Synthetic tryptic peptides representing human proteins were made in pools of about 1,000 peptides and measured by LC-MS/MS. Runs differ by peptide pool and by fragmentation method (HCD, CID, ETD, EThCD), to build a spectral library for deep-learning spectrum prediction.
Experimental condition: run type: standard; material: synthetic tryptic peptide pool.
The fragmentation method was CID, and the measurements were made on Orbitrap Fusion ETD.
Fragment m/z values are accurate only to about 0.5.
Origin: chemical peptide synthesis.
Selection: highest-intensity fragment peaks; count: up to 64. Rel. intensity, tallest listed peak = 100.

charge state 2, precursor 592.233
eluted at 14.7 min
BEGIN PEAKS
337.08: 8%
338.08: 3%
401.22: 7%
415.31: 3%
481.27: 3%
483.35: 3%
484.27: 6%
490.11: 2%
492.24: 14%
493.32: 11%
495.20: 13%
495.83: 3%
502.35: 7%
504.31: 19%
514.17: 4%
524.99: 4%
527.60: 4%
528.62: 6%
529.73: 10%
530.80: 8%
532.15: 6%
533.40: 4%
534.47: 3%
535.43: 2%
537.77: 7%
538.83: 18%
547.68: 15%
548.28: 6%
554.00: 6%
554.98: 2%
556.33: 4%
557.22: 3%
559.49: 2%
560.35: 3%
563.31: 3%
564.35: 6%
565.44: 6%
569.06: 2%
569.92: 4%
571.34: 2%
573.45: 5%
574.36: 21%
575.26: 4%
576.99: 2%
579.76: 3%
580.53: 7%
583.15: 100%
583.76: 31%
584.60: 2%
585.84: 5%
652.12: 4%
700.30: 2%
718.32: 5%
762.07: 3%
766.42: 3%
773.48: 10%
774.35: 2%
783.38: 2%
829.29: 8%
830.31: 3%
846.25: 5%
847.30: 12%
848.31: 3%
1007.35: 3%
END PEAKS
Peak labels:
y3 337.08
y8²⁺ 492.24
b8²⁺ or a5 504.31
b5-H2O 514.17
b5 532.15
b9-H2O²⁺ 538.83
b9²⁺ 547.68
parent-H2O²⁺ 583.15
y5 652.12
b6-H2O 700.30
b6 718.32
b7-H2O 829.29
b7-H2O+i 830.31
y7 846.25
b7 847.30
b7+i 848.31
b8 1007.35
Candidate: EAHGHWEC[Carbamidomethyl]SA (0.99)
Modified residues: carbamidomethylation on C8; Formula: C49H66N16O17S; Calculated monoisotopic mass: 1182.4513 Da; Observed mass: 1182.451 Da